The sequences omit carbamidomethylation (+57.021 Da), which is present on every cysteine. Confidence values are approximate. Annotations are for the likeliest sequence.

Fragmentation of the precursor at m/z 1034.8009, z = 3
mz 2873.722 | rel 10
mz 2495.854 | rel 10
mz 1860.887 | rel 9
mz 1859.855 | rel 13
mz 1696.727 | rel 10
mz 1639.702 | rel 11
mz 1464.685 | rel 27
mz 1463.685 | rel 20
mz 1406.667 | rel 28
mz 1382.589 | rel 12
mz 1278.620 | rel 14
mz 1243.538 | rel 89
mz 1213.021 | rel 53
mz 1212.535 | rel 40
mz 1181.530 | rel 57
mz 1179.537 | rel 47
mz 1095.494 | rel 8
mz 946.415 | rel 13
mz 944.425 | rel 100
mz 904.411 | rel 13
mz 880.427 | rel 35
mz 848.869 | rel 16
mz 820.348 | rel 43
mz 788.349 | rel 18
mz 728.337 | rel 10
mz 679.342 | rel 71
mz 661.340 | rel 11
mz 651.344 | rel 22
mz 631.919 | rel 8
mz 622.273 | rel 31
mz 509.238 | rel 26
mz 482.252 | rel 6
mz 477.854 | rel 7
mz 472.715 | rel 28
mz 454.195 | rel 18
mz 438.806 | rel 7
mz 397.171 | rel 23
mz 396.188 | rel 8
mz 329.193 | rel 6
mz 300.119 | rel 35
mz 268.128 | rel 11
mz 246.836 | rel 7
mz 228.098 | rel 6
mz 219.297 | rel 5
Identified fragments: y3 +GPR = 329.193; y10 = 944.425; y10++ = 472.715; y13 +P(+15.99)GE = 1243.538; y13++ = 622.273; y17 = 1639.702; y17++ = 820.348; y18 +G = 1696.727; y18++ = 848.869; y25++ = 1212.535; b8 = 679.342; b14 = 1278.620; b15 +Q = 1406.667; b16 +G = 1463.685; b20 = 1859.855; y10-CH4SO = 880.427; y13-CH4SO = 1179.537; a8 = 651.344; int. P(+15.99)GG = 228.098; int. GP(+15.99)P = 268.128; int. P(+15.99)GE = 300.119; int. P(+15.99)GPQ = 396.188; int. PP(+15.99)GE = 397.171; int. P(+15.99)GP(+15.99)PGA = 509.238; b16 13C = 1464.685
ID: GLP(+15.99)GP(+15.99)PGAP(+15.99)GPQGFQGPP(+15.99)GEP(+15.99)GEP(+15.99)GGSGPM(+15.99)GPR (20%); GLP(+15.99)GPP(+15.99)GAP(+15.99)GPQGFQGP(+15.99)PGEP(+15.99)GEP(+15.99)GGSGPM(+15.99)GPR (20%); none of these (60%)
Same sequence; the site is what is uncertain.

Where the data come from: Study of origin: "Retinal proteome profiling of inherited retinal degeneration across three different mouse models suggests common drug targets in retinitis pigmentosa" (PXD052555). The sample was prepared from Mus musculus. Frozen retinas ground in liquid nitrogen, lysed in SDC buffer, reduced with TCEP, alkylated with chloroacetamide, digested with Lys-C and trypsin, desalted on C18; label-free DDA LC-MS/MS on Q Exactive, MaxQuant/MaxLFQ quantification. Peptides were produced with trypsin as the protease. Mass spectrometer Q Exactive, fragmentation HCD.